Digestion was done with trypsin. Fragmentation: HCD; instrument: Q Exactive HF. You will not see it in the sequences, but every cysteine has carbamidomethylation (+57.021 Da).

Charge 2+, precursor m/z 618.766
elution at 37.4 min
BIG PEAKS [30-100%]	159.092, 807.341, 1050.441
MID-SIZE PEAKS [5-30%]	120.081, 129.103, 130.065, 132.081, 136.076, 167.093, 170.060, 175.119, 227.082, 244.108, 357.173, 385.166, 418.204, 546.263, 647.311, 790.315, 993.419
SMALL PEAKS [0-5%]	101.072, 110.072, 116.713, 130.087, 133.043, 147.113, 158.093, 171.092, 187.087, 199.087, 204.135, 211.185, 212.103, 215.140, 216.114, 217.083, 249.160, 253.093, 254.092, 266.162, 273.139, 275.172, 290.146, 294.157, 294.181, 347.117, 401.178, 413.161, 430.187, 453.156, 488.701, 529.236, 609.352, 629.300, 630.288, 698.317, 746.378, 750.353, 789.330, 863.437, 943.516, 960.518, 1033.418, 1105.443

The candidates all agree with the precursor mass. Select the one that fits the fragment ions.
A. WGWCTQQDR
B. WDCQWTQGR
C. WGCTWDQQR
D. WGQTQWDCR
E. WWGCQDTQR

Answer: A (WGWCTQQDR).

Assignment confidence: very strong, 99%
Fragment ions: 101.072 -> imm. Q | 133.043 -> imm. C(cam) | 158.093 -> y1-NH3 | 159.092 -> imm. W | 175.119 -> y1 | 216.114 -> a2 | 244.108 -> b2 | 290.146 -> y2 | 347.117 -> WC internal | 401.178 -> y3-NH3 | 418.204 -> y3 | 430.187 -> b3 | 488.701 -> y7-NH3²⁺ | 529.236 -> y4-NH3 | 546.263 -> y4 | 629.300 -> y5-H2O | 630.288 -> y5-NH3 | 647.311 -> y5 | 789.330 -> y6-H2O | 790.315 -> y6-NH3 | 807.341 -> y6 | 993.419 -> y7 | 1033.418 -> y8-NH3 | 1050.441 -> y8